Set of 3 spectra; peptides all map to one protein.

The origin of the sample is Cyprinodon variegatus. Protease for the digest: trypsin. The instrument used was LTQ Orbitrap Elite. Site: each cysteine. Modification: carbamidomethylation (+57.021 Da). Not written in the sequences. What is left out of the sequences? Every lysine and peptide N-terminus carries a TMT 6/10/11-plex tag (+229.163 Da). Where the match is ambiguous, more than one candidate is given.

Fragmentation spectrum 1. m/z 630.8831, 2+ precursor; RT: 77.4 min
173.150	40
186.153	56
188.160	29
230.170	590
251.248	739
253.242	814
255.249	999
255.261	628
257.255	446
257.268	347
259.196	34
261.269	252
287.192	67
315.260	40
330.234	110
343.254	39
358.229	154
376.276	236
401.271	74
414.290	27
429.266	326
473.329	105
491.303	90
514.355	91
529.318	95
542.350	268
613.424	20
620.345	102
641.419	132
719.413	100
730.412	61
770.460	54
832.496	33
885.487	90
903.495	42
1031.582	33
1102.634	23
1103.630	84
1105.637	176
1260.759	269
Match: GAAIVEDK (0.99)
Peak assignments: 230.170 -> intact tag, 259.196 -> a1, 287.192 -> b1, 330.234 -> a2, 358.229 -> b2, 376.276 -> y1, 401.271 -> a3, 429.266 -> b3, 491.303 -> y2, 514.355 -> a4, 542.350 -> b4, 613.424 -> a5, 620.345 -> y3, 641.419 -> b5, 719.413 -> y4, 770.460 -> b6, 832.496 -> y5, 885.487 -> b7, 1260.759 -> precursor

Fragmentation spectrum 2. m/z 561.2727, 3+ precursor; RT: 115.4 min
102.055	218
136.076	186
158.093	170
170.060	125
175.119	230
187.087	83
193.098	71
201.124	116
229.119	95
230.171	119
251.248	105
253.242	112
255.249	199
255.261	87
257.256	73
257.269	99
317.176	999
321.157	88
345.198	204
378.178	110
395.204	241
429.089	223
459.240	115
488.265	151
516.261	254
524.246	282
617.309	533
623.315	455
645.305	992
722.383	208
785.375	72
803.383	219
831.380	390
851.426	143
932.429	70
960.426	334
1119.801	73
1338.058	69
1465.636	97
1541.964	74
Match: DNGEWEVVEGYR (0.99)
Peak assignments: 102.055 -> immonium E, 136.076 -> immonium Y, 158.093 -> y1-NH3, 175.119 -> y1, 201.124 -> int(EV-CO), 229.119 -> int(EV), 230.171 -> intact tag, 321.157 -> y2-NH3, 345.198 -> b1, 378.178 -> y3-NH3, 395.204 -> y3, 459.240 -> b2, 488.265 -> a3, 516.261 -> b3, 524.246 -> y4, 617.309 -> a4, 623.315 -> y5, 645.305 -> b4, 722.383 -> y6, 803.383 -> a5, 831.380 -> b5, 851.426 -> y7, 932.429 -> a6, 960.426 -> b6

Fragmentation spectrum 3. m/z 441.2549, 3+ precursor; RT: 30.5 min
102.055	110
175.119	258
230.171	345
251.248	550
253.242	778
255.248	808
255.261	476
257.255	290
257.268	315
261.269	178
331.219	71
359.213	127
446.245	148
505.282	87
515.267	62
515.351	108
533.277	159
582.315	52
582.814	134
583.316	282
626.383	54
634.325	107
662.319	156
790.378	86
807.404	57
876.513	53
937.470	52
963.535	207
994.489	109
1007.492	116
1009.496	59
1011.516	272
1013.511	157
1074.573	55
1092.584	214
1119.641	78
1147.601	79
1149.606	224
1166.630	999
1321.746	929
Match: ESSEQKR (0.99)
Peak assignments: 102.055 -> immonium E, 175.119 -> y1, 230.171 -> intact tag, 331.219 -> a1, 359.213 -> b1, 446.245 -> b2, 505.282 -> a3, 515.267 -> b3-H2O, 515.351 -> y2-NH3, 533.277 -> b3, 634.325 -> a4, 662.319 -> b4, 790.378 -> b5, 876.513 -> y5, 963.535 -> y6, 1321.746 -> precursor

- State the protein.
  Glutamate dehydrogenase (A0A3Q2DEG7).

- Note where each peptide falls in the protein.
  GAAIVEDK (61-68), ESSEQKR (77-83), DNGEWEVVEGYR (109-120).

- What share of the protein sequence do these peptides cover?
  Of 511 residues, they cover 27 (5%).